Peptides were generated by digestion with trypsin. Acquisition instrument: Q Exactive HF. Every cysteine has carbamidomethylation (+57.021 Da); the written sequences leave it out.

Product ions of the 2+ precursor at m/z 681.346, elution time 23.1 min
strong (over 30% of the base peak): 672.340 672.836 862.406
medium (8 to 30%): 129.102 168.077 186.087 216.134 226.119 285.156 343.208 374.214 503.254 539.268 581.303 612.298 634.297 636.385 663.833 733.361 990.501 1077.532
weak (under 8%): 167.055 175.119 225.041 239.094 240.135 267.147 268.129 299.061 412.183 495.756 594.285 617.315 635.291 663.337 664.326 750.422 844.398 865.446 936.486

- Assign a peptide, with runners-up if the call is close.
    QGVSKEVMEAAGR (99%)

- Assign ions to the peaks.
  * 168.08 = b2-H2O
* 175.12 = y1
* 186.09 = b2
* 216.13 = internal SK
* 267.15 = b3-H2O
* 268.13 = b3-NH3
* 285.16 = b3
* 374.21 = y4
* 495.76 = y9++
* 503.25 = y5
* 539.27 = y10++
* 594.29 = b12++
* 612.30 = b6-NH3
* 617.32 = y12++
* 634.30 = y6
* 672.34 = p-H2O++
* 672.84 = p-NH3++
* 733.36 = y7
* 844.40 = y8-H2O
* 862.41 = y8
* 990.50 = y9
* 1077.53 = y10

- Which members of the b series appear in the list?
  b2, b3 and b12.

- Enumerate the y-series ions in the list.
  y1, y4, y5, y6, y7, y8, y9, y10 and y12.

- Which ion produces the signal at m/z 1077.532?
  It is y10 at m/z 1077.532: the last 10 residues (SKEVMEAAGR), charge 1+.